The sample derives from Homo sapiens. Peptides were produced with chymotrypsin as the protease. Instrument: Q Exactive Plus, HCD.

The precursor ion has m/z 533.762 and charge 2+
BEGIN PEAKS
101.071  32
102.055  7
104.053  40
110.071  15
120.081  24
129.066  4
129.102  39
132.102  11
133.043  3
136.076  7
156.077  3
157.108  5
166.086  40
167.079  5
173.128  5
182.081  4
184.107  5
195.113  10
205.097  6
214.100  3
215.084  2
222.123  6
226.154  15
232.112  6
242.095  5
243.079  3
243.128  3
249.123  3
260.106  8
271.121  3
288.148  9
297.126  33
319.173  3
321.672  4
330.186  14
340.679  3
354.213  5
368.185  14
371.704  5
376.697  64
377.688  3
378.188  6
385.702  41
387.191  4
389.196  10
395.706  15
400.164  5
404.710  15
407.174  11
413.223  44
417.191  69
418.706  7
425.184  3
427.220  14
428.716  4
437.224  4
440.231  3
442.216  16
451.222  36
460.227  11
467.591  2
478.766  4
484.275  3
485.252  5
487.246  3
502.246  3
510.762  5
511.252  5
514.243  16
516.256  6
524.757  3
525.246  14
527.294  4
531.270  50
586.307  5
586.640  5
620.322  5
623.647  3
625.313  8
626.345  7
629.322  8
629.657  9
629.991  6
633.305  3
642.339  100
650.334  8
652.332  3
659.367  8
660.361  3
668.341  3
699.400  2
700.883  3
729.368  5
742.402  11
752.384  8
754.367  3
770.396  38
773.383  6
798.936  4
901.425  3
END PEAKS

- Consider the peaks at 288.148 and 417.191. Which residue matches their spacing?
  With a residue mass of 129.043, glutamate (E) matches the gap of 129.043.

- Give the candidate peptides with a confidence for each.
  RMEPKQMF
P(correct): 0.99
Also possible: n/a

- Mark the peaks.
  101.07 immonium Q
102.06 immonium E
104.05 immonium M
120.08 immonium F
166.09 y1
226.15 PK internal
232.11 QM-CO internal
260.11 QM internal
271.12 b2-NH3
288.15 b2
297.13 y2
321.67 b5 2+
354.21 PKQ internal
376.70 b6-H2O 2+
385.70 b6 2+
389.20 a3
400.16 b3-NH3
407.17 y3-H2O
417.19 b3
425.18 y3
442.22 b7-H2O 2+
451.22 b7 2+
485.25 PKQM internal
514.24 b4
524.76 parent-H2O 2+
525.25 parent-NH3 2+
625.31 b5-NH3
633.31 y5-NH3
642.34 b5
650.33 y5
742.40 a6
752.38 b6-H2O
770.40 b6